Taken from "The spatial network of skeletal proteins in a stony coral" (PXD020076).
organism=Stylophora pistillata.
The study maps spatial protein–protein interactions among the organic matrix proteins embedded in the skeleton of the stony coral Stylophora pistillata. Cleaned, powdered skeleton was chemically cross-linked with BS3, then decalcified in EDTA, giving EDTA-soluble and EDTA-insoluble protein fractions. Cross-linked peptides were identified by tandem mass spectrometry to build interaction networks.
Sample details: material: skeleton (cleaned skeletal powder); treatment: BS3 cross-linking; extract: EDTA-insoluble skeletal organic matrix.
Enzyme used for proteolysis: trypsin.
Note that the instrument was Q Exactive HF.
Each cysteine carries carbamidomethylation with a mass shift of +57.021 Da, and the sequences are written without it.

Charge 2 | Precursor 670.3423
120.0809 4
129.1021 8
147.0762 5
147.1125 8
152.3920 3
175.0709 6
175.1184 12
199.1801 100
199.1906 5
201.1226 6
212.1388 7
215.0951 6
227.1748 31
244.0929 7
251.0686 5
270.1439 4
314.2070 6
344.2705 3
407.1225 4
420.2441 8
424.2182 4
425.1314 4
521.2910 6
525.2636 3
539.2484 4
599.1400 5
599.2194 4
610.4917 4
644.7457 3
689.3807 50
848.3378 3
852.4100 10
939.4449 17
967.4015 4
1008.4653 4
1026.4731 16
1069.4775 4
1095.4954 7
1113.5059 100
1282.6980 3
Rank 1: LISSSM[Dioxidation]PATTATK (very likely, 90%)
Modified residues: dioxidation on M6 | Elemental formula: C55H98N14O22S | Precursor error: -0.0 ppm | Backbone bonds with an ion: 8 of 12 | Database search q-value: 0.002 | Protein: MAM and LDL-receptor class A domain-containing protein 1 (MALRD1, A0A2B4S394) | Protein positions: 757-769 | Precursor neutral mass: 1338.670 Da | Residues whose order the peaks leave open: P7-A8, T10-T12
Annotated peaks:
120.0809 4 [unassigned]
129.1021 8 [y1-H2O]
147.0762 5 [int SS-CO]
147.1125 8 [y1]
152.3920 3 [unassigned]
175.0709 6 [int SS]
175.1184 12 [unassigned]
199.1801 100 [a2]
199.1906 5 [unassigned]
201.1226 6 [int IS]
212.1388 7 [unassigned]
215.0951 6 [unassigned]
227.1748 31 [b2]
244.0929 7 [unassigned]
251.0686 5 [int SM[Dioxidation]]
270.1439 4 [int PAT]
314.2070 6 [b3]
344.2705 3 [unassigned]
407.1225 4 [unassigned]
420.2441 8 [y4]
424.2182 4 [unassigned]
425.1314 4 [int SSSM[Dioxidation]]
521.2910 6 [y5]
525.2636 3 [unassigned]
539.2484 4 [unassigned]
599.1400 5 [unassigned]
599.2194 4 [unassigned]
610.4917 4 [unassigned]
644.7457 3 [unassigned]
689.3807 50 [y7]
848.3378 3 [unassigned]
852.4100 10 [y8]
939.4449 17 [y9]
967.4015 4 [unassigned]
1008.4653 4 [y10-H2O]
1026.4731 16 [y10]
1069.4775 4 [unassigned]
1095.4954 7 [y11-H2O]
1113.5059 100 [y11]
1282.6980 3 [unassigned]